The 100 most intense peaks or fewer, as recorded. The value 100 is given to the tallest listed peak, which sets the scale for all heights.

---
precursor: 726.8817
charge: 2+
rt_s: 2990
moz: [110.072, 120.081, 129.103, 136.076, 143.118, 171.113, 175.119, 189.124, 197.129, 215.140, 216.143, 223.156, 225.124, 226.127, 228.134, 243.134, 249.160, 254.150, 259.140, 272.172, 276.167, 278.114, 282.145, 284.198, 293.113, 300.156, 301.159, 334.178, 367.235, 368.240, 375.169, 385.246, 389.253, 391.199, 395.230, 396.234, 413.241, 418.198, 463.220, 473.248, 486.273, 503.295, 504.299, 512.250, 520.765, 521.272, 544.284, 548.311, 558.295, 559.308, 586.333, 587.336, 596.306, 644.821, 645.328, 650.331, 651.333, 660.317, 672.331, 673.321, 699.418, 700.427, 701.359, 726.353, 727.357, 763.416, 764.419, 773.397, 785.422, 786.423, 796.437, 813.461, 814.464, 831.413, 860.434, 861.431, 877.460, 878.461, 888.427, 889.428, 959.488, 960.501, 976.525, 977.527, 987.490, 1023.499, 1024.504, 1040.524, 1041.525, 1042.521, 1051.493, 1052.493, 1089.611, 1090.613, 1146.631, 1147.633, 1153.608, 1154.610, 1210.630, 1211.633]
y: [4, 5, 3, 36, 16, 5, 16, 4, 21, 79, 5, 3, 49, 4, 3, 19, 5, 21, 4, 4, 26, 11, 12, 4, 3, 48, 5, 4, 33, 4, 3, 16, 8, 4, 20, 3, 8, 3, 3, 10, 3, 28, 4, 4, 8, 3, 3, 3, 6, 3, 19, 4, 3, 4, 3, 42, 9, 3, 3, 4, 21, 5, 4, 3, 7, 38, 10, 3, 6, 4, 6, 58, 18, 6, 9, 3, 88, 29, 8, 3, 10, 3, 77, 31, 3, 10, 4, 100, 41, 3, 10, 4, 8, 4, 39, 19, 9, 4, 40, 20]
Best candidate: ELGLYNLM(ox)NITR
Confidence: 99%
Elemental formula: C63H105N17O20S
Precursor mass error: +3.2 ppm
Intensity explained: 85%
Protein match: Insulin receptor (INSR, P06213)
Protein positions: 130-141
Protein's organism: Homo sapiens
Neutral mass: 1451.749 Da
Ion assignments: 136.08 -> Y immonium, 143.12 -> LG-CO internal, 171.11 -> LG internal, 175.12 -> y1, 215.14 -> a2, 216.14 -> a2 isotope, 225.12 -> b2-H2O, 226.13 -> b2-H2O isotope, 228.13 -> NL internal, 243.13 -> b2, 259.14 -> y2-NH3, 276.17 -> y2, 278.11 -> YN internal, 282.15 -> b3-H2O, 284.20 -> LGL internal, 300.16 -> b3, 301.16 -> b3 isotope, 334.18 -> GLY internal, 375.17 -> NLM(ox) internal, 385.25 -> a4, 389.25 -> y3, 391.20 -> LYN internal, 395.23 -> b4-H2O, 396.23 -> b4-H2O isotope, 413.24 -> b4, 486.27 -> y4-NH3, 503.30 -> y4, 504.30 -> y4 isotope, 512.25 -> y8-NH3++, 520.77 -> y8++, 558.30 -> b5-H2O, 586.33 -> y5-CH4SO, 587.34 -> y5-CH4SO isotope, 650.33 -> y5, 651.33 -> y5 isotope, 672.33 -> b6-H2O, 673.32 -> b6-NH3, 699.42 -> y6-CH4SO, 700.43 -> y6-CH4SO isotope, 763.42 -> y6, 764.42 -> y6 isotope, 785.42 -> b7-H2O, 786.42 -> b7-H2O isotope, 813.46 -> y7-CH4SO, 814.46 -> y7-CH4SO isotope, 860.43 -> y7-NH3, 861.43 -> y7-NH3 isotope, 877.46 -> y7, 878.46 -> y7 isotope, 976.53 -> y8-CH4SO, 977.53 -> y8-CH4SO isotope, 1023.50 -> y8-NH3, 1024.50 -> y8-NH3 isotope, 1040.52 -> y8, 1041.53 -> y8 isotope, 1042.52 -> y8 2nd isotope, 1089.61 -> y9-CH4SO, 1090.61 -> y9-CH4SO isotope, 1146.63 -> y10-CH4SO, 1147.63 -> y10-CH4SO isotope, 1153.61 -> y9, 1154.61 -> y9 isotope, 1210.63 -> y10, 1211.63 -> y10 isotope

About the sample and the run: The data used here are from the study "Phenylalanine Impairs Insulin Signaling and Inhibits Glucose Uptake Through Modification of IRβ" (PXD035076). The origin of the sample is Homo sapiens. The study asks whether phenylalanine impairs insulin signalling by modifying the insulin receptor. FLAG-tagged insulin receptor was expressed in HepG2 cells grown without or with methyl-phenylalanine, immunoprecipitated and analysed by LC-MS/MS to detect phenylalanylation of lysine 1057/1079 of the receptor beta chain. The proteins underwent trypsin digestion. Spectra from Orbitrap Fusion Lumos, fragmentation method HCD.